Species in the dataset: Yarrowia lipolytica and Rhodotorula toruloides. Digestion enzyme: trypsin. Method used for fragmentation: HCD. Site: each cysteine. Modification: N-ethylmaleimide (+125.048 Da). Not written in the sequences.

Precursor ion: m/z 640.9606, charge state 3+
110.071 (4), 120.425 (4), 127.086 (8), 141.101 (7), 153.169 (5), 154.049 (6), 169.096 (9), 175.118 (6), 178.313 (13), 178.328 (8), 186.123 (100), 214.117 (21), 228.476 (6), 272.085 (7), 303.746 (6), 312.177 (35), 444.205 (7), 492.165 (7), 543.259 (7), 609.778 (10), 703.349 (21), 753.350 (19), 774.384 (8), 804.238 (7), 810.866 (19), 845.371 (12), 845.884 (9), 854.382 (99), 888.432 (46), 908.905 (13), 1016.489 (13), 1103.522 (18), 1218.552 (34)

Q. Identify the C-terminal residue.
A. Arginine (R).

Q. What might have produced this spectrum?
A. NVSDSSIDSQGGAYIDHR (very high)

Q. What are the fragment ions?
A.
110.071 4 imm. H
120.425 4 ?
127.086 8 ?
141.101 7 ?
153.169 5 ?
154.049 6 ?
169.096 9 ?
175.118 6 y1
178.313 13 ?
178.328 8 ?
186.123 100 a2
214.117 21 b2
228.476 6 ?
272.085 7 ?
303.746 6 ?
312.177 35 y2
444.205 7 internal-IDSQ
492.165 7 ?
543.259 7 y10-18^2+
609.778 10 y11^2+
703.349 21 y5
753.350 19 y14^2+
774.384 8 y6
804.238 7 ?
810.866 19 y15^2+
845.371 12 y16-18^2+
845.884 9 ?
854.382 99 y16^2+
888.432 46 y8
908.905 13 ?
1016.489 13 y9
1103.522 18 y10
1218.552 34 y11